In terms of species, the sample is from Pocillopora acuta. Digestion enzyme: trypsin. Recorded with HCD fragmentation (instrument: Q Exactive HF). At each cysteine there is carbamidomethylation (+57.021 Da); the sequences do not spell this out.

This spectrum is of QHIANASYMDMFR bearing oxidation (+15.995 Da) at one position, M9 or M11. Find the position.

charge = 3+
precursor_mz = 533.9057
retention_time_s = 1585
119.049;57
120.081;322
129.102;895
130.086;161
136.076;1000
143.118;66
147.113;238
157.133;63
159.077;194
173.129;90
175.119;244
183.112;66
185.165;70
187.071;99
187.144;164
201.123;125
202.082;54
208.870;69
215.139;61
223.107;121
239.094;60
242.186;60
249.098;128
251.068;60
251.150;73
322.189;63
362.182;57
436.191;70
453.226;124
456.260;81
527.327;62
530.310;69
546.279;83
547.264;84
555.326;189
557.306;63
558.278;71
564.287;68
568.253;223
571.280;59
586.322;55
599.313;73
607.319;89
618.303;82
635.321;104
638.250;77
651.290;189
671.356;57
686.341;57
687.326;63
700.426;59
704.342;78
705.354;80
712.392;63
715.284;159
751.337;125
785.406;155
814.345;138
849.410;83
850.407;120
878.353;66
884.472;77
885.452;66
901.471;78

What is seen for y3 at 453.226 and y4 at 568.253 fits M9 and does not fit M11. Modification site M9, peptide QHIANASYM(ox)DMFR.

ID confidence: 0.99
Annotated peaks: imm(F) at 120.081, imm(Y) at 136.076, y1 at 175.119, b2-NH3 at 249.098, y2 at 322.189, b3-NH3 at 362.182, y3 at 453.226, b5-H2O at 546.279, b5-NH3 at 547.264, b5 at 564.287, y4 at 568.253, b6-NH3 at 618.303, b6 at 635.321, y5-CH4SO at 651.290, b7-H2O at 704.342, y5 at 715.284, y6 at 878.353